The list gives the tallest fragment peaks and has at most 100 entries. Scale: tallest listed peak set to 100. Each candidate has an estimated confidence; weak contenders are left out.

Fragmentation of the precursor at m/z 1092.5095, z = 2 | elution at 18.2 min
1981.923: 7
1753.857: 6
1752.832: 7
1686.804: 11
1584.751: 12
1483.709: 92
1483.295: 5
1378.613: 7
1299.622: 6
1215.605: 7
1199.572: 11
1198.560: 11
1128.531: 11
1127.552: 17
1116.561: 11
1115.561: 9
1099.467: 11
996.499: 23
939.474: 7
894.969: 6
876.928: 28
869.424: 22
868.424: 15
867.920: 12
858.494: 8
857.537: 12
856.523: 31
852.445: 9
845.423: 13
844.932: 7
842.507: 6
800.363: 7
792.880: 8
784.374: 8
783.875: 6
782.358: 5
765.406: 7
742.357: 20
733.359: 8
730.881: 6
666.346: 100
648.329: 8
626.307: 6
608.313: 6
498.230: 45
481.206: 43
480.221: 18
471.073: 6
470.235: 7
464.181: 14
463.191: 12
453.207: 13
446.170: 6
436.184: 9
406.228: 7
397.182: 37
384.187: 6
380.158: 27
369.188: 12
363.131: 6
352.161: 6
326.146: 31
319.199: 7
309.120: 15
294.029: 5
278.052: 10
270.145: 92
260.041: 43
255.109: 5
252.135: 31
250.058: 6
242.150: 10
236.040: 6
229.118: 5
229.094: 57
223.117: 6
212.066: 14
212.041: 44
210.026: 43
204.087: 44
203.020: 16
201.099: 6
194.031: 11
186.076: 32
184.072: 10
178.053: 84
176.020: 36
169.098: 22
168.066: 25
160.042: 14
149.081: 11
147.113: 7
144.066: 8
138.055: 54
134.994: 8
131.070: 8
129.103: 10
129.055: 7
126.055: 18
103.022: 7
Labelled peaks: nothing assigned
Likeliest peptide: none found
Precursor neutral mass: 2183.004 Da

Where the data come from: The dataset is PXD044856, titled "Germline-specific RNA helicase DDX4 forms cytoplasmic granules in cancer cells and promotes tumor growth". Sample organism: Homo sapiens. Recorded for this sample: treatment: anti-DDX4 immunoprecipitation; extract: immunoprecipitate. Cleaved with trypsin. Spectra were recorded on LTQ Orbitrap Elite using HCD fragmentation.